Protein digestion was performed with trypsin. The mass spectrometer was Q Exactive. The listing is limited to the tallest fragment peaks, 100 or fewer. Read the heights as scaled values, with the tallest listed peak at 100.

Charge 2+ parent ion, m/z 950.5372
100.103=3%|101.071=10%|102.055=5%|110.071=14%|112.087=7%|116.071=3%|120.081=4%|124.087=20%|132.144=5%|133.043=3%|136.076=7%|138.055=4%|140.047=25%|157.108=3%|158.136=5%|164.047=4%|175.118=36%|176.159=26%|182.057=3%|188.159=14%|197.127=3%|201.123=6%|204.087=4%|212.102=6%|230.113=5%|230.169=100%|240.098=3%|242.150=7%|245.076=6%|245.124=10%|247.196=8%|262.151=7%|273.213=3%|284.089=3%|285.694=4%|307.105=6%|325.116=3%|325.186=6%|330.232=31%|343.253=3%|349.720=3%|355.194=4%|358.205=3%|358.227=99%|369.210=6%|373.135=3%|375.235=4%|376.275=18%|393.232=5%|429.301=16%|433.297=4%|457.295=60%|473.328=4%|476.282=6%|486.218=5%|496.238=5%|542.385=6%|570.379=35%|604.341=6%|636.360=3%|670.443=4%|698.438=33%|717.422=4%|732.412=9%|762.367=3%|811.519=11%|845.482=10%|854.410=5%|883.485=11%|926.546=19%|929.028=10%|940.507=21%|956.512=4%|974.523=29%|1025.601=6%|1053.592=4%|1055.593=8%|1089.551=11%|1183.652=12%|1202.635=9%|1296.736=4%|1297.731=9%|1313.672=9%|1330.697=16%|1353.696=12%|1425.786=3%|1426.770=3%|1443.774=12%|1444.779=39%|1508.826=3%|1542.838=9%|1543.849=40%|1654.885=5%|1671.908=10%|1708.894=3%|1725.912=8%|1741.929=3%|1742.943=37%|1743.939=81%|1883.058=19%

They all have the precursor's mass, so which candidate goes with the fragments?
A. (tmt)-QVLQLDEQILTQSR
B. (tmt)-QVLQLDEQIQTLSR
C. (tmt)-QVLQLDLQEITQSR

(tmt)-QVLQLDEQIQTLSR, labeled B.

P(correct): 99%
Annotated peaks: {"imm Q": 101.071, "imm E": 102.055, "imm R-NH3": 112.087, "y1-H2O+": 157.108, "y1+": 175.118, "int(LS)": 201.123, "int(QT-H2O)": 212.102, "int(QT)": 230.113, "whole tag": 230.169, "int(LQ)": 242.150, "int(DE)": 245.076, "y2-NH3+": 245.124, "y2+": 262.151, "a1+": 330.232, "y3-NH3+": 358.205, "b1+": 358.227, "int(DEQ)": 373.135, "y3+": 375.235, "a2+": 429.301, "b2+": 457.295, "y4+": 476.282, "int(QLDE)": 486.218, "a3+": 542.385, "b3+": 570.379, "y5+": 604.341, "a4+": 670.443, "b4+": 698.438, "y6+": 717.422, "b5+": 811.519, "y7+": 845.482, "b6+": 926.546, "y8-H2O+": 956.512, "y8+": 974.523, "b7+": 1055.593, "y9+": 1089.551, "b8+": 1183.652, "y10+": 1202.635, "b9+": 1296.736, "y11-NH3+": 1313.672, "y11+": 1330.697, "y12+": 1443.774, "b11-NH3+": 1508.826, "y13+": 1542.838}